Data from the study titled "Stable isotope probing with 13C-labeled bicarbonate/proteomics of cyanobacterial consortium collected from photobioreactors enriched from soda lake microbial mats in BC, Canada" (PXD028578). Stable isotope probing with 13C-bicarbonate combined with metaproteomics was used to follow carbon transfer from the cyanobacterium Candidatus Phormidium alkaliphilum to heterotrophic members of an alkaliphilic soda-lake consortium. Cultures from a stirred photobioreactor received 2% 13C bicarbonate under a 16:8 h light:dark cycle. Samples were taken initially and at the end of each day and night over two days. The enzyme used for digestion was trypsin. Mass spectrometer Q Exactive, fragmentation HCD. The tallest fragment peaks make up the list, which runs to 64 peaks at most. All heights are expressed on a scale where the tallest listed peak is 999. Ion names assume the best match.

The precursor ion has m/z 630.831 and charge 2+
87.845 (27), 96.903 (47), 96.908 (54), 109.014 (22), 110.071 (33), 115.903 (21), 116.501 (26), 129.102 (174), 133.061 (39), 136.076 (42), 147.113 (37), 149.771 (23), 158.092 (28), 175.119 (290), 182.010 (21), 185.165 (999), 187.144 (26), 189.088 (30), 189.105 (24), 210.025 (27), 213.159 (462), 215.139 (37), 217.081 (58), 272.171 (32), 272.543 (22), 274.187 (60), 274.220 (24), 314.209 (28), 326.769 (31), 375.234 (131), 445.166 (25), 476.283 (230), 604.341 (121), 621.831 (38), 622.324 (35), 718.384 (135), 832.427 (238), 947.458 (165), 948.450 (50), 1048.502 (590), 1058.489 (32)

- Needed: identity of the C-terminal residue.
  Arginine, written R.

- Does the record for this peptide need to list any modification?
  Negative.

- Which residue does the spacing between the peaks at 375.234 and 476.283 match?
  Spacing 101.049 -> threonine (T), residue mass 101.048.

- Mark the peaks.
  158.092 (y1-17); 175.119 (y1); 185.165 (a2); 187.144 (LT-28 internal); 189.088 (TD-28 internal); 213.159 (b2); 215.139 (LT internal); 217.081 (TD internal); 274.187 (y2); 314.209 (b3); 375.234 (y3); 445.166 (TDNN internal); 476.283 (y4); 604.341 (y5); 621.831 (p-18^2); 718.384 (y6); 832.427 (y7); 947.458 (y8); 1048.502 (y9)

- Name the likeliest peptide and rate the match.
  VLTDNNQTTVR - very high

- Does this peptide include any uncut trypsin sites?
  No.

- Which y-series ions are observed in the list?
  y1, y2, y3, y4, y5, y6, y7, y8 and y9.

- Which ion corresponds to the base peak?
  The peak at m/z 185.165 belongs to a2, i.e. the first 2 residues (VL), charge 1+, minus CO.

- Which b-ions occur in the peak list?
  b2 and b3.